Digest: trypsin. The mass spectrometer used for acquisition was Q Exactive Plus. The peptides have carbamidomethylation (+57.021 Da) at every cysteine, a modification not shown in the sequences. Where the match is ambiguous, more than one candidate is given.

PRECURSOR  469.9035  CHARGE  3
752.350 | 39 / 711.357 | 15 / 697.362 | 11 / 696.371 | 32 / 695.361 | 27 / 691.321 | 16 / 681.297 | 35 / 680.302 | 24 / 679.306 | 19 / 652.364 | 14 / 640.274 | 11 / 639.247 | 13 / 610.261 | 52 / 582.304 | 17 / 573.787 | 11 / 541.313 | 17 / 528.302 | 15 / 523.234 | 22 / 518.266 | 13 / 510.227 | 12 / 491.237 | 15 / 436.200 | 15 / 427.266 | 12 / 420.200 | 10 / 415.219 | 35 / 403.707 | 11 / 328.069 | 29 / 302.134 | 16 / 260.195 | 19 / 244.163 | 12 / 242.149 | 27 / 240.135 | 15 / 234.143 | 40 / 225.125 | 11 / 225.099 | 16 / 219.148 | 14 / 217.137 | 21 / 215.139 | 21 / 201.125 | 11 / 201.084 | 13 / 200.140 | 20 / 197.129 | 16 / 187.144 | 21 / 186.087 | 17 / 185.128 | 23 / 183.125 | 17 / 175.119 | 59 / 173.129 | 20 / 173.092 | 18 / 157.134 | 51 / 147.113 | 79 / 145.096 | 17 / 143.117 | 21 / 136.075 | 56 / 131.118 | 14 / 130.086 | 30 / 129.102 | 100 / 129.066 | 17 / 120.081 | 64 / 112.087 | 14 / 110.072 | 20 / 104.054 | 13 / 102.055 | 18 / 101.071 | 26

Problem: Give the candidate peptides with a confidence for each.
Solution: ITAELQAASSSDSK, probability 99%

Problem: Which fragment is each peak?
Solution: 147.113 y1; 234.143 y2; 436.200 y4; 523.234 y5; 610.261 y6; 681.297 y7; 752.350 y8; 215.139 b2; 415.219 b4; 528.302 b5; 129.102 y1-H2O; 130.086 y1-NH3; 197.129 b2-H2O; 187.144 a2; 302.134 internal-TAE; 101.071 imm(Q); 102.055 imm(E)

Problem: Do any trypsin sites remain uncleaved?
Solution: None were missed.